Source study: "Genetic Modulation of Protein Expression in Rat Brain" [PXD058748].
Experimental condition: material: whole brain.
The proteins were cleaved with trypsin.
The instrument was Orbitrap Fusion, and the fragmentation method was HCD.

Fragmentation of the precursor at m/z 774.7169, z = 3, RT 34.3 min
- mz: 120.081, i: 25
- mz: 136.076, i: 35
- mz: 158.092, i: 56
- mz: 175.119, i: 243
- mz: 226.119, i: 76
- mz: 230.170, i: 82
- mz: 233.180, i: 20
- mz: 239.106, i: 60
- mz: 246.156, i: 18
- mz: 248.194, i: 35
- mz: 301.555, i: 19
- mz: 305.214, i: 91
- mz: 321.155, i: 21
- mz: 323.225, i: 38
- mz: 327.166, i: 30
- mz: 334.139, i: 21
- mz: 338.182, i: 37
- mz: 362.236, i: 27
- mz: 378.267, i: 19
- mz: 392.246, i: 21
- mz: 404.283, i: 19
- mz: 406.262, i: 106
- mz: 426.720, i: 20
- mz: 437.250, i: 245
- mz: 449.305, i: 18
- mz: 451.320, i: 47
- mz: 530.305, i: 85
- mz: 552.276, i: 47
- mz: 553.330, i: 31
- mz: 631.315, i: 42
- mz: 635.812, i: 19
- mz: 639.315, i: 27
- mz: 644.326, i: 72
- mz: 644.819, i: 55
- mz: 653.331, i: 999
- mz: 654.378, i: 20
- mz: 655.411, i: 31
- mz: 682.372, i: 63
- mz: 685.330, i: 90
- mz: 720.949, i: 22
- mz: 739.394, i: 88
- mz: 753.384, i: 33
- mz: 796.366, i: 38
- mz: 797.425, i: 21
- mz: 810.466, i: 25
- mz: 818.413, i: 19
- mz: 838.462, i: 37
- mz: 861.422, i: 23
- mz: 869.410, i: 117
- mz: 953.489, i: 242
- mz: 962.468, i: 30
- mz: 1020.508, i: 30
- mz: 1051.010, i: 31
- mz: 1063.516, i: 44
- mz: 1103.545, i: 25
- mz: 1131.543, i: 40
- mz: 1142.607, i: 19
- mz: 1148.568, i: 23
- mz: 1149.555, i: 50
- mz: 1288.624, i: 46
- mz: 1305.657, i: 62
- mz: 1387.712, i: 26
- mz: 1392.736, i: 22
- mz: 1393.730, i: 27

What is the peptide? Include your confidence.
(+304.21)-TFEGVDPQTTSM(+15.99)RDVYR - 99%

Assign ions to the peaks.
120.081  imm F
136.076  imm Y
158.092  y1-NH3
175.119  y1
305.214  intact tag
321.155  y2-NH3
327.166  internal PQT
334.139  internal FEG
338.182  y2
378.267  a1
406.262  b1
437.250  y3
552.276  y4
553.330  b2
653.331  y11-CH4SO++
654.378  a3
682.372  b3
685.330  y11++
739.394  b4
753.384  prec-CH4SO+++
810.466  a5
838.462  b5
953.489  b6
1305.657  y11-CH4SO

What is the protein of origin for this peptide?
Rab GDP dissociation inhibitor alpha (Gdi1, P50398), residues 157 to 173.

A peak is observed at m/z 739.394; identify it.
The peak at m/z 739.394 is the ion b4, which here means the first 4 residues (TFEG), charge 1+.

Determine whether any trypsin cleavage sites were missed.
The number of missed sites is 1: after R13.

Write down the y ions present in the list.
y1, y2, y3, y4 and y11.